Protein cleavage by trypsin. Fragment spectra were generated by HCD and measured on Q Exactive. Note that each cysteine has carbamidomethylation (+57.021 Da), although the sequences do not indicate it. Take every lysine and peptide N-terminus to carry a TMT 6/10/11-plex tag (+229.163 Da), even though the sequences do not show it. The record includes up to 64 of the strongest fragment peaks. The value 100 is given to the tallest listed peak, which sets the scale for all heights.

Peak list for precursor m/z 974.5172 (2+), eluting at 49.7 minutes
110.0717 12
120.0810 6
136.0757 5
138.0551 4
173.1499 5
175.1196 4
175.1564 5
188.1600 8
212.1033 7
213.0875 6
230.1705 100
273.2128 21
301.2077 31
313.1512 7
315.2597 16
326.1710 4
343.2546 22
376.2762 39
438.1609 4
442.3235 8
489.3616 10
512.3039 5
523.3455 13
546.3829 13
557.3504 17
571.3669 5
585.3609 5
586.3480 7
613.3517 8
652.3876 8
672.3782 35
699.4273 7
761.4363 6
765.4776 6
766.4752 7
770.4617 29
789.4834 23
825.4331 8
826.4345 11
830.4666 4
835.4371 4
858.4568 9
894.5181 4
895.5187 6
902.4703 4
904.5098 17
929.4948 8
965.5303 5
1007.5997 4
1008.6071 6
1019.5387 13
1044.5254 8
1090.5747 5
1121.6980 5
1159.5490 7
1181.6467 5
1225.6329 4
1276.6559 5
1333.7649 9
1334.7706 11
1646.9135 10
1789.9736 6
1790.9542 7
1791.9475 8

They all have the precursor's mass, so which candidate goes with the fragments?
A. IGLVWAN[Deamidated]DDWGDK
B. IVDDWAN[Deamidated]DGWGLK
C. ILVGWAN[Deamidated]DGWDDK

(B)
Matches among the b and y ions: 2 for A, 16 for B and 2 for C.

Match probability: 0.99
Fragment matches: y1+ at 376.2762, y2+ at 489.3616, y3+ at 546.3829, y5+ at 789.4834, y6+ at 904.5098, y7+ at 1019.5387, y8+ at 1090.5747, y9+ at 1276.6559, b1+ at 343.2546, b2+ at 442.3235, b3+ at 557.3504, b4+ at 672.3782, b5+ at 858.4568, b6+ at 929.4948, b7+ at 1044.5254, b8+ at 1159.5490, a1+ at 315.2597, a5+ at 830.4666, cleaved tag at 230.1705